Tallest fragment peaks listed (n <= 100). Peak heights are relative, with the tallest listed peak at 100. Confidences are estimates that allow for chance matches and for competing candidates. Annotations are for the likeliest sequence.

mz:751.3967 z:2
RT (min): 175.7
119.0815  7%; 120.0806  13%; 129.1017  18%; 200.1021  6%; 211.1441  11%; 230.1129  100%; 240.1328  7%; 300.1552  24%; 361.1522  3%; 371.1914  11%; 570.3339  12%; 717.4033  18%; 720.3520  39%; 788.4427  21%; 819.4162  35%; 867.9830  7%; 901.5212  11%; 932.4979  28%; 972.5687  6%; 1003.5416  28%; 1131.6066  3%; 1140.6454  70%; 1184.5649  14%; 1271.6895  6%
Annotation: internal-AAS 230.1129 | y8 720.3520 | y9 819.4162 | y10 932.4979 | y11 1003.5416 | b3 300.1552 | y1-18 129.1017 | b4 371.1914 | y12 1131.6066
Suggested sequence: ADIAQAIVGSAEAASK
Est. probability: 90%
Modified residues: none
Molecular formula: C63H108N18O24
Calculated monoisotopic mass: 1500.7784 Da
Precursor error: +0.3 ppm
Matched intensity: 57%
Cleavages seen: 6 of 15
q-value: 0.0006
From protein: DUF4214 domain-containing protein (PP_1794, Q88LY2)
Organism: Pseudomonas putida
Order not shown by the fragments: A1-I3, G9-K16

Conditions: The sample derives from Pseudomonas putida KT2440. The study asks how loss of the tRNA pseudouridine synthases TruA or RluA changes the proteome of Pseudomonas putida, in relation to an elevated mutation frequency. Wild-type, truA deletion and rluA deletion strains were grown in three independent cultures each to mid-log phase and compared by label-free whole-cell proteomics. Recorded for this sample: strain: PaW85 (KT2440 isogenic); material: whole cells; genotype: rluA deletion; medium: M9 glucose + casamino acids; time: mid-log phase. Cleaved with trypsin. Instrument = LTQ Orbitrap XL.